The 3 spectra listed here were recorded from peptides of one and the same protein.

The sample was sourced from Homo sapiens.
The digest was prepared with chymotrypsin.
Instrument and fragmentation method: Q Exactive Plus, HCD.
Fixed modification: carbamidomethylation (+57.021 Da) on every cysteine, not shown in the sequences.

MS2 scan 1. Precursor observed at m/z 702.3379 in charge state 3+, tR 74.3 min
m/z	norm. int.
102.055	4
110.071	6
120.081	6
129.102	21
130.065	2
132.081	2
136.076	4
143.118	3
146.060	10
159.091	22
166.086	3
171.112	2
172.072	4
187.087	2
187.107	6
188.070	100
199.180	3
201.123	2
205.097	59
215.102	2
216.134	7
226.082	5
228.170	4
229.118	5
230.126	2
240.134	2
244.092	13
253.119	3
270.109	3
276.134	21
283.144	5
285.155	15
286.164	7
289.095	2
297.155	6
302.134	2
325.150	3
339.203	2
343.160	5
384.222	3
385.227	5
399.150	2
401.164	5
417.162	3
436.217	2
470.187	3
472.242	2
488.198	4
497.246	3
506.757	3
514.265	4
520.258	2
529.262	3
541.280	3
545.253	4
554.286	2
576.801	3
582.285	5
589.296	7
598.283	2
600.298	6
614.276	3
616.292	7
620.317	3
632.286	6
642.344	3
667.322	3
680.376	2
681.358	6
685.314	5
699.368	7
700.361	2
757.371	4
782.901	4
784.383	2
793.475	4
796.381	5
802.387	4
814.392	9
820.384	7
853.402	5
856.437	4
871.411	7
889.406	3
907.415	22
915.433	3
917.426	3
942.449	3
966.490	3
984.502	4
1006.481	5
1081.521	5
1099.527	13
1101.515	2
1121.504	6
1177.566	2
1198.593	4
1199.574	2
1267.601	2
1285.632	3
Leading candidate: ENVKEVDGLDVSKEGTEAW (confident)
Fragment matches:
a1	102.055
int(GL-CO)	143.118
immonium W	159.091
int(GL)	171.112
y1-H2O	187.087
int(VS)	187.107
int(EV-CO)	201.123
y1	205.097
int(VD)	215.102
int(SK)	216.134
b2-H2O	226.082
int(VK)	228.170
int(EV)	229.118
b2	244.092
y2	276.134
int(DVS)	302.134
b3-H2O	325.150
b3	343.160
int(EVDG)	401.164
int(EGTE)	417.162
int(KEVD)	472.242
b5-H2O	582.285
b5	600.298
b6-H2O	681.358
b6	699.368
b7-H2O	796.381
b7	814.392
y7	820.384
b8-H2O	853.402
b8	871.411
y8-H2O	889.406
y8	907.415
b17++	915.433
b18-NH3++	942.449
b9-H2O	966.490
b9	984.502
y9	1006.481
b10-H2O	1081.521
b10	1099.527
y10	1121.504
b11	1198.593
b12	1285.632

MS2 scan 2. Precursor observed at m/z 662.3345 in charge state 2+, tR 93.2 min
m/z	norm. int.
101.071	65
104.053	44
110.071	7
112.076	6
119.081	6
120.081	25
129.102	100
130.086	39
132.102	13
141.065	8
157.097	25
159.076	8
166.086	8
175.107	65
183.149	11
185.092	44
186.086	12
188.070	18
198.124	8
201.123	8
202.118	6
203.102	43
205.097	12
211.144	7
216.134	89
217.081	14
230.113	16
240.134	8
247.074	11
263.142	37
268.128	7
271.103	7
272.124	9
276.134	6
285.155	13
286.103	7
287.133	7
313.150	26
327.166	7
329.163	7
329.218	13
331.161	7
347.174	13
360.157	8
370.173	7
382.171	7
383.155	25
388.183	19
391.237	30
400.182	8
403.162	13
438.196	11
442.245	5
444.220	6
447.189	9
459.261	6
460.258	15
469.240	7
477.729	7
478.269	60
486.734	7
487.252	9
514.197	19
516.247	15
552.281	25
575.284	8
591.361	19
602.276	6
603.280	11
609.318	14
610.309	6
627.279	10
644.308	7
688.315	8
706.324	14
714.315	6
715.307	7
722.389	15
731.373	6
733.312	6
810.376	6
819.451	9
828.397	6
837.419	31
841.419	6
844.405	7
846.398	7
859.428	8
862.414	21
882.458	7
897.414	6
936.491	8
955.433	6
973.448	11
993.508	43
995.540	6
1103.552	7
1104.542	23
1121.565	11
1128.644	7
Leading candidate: TTQGVDMISKML (confident)
Fragment matches:
immonium Q	101.071
immonium M	104.053
int(GV-CO)	129.102
y1	132.102
int(GV)	157.097
a2	175.107
b2-H2O	185.092
int(QG)	186.086
int(SK-H2O)	198.124
int(IS)	201.123
int(TQ-CO)	202.118
b2	203.102
int(SK)	216.134
int(TQ)	230.113
int(DM)	247.074
y2	263.142
int(GVD)	272.124
int(QGV)	285.155
int(TQG)	287.133
b3-H2O	313.150
int(SKM-H2O)	329.163
int(ISK)	329.218
b3	331.161
int(SKM)	347.174
int(DMI)	360.157
b4-H2O	370.173
b4	388.183
y3	391.237
int(QGVD)	400.182
int(GVDM)	403.162
int(DMIS)	447.189
y4-H2O	460.258
b5-H2O	469.240
y4	478.269
b5	487.252
y10-H2O++	552.281
b6	602.276
b7-H2O	715.307
y6	722.389
b7	733.312
b8-H2O	828.397
y7	837.419
b8	846.398
y8	936.491
y9	993.508
y10-H2O	1103.552
y10-NH3	1104.542
y10	1121.565

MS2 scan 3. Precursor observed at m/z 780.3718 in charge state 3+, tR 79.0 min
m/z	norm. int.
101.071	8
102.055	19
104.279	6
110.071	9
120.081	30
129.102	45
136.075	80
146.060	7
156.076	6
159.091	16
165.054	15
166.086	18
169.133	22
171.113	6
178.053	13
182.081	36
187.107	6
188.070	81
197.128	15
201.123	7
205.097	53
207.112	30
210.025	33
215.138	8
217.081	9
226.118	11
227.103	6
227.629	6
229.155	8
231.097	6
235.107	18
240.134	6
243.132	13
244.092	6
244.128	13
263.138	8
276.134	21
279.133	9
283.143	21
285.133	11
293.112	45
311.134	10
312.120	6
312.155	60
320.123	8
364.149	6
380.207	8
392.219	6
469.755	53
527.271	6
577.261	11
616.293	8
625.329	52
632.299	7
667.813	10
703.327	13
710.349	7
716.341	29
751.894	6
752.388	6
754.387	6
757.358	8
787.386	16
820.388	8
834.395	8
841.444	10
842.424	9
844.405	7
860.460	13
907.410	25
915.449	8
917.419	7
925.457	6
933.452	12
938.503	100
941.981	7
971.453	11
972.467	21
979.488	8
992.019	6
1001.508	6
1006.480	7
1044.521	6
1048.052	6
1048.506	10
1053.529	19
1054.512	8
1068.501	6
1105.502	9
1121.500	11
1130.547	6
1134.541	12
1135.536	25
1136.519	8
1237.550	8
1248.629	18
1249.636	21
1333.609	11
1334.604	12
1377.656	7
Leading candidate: AYENVKEVDGLDVSKEGTEAW (confident)
Fragment matches:
immonium E	102.055
immonium Y	136.075
immonium W	159.091
y1	205.097
a2	207.112
b2	235.107
y2	276.134
b3	364.149
b5	577.261
y7	820.388
b7	834.395
y8	907.410
b8-H2O	915.449
b8	933.452
y18-H2O++	979.488
y9	1006.480
b9	1048.506
b10	1105.502
y10	1121.500
y20++	1134.541
b12	1333.609
b12 isotope	1334.604

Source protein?
Cytoplasmic dynein 1 heavy chain 1 (DYNC1H1, Q14204).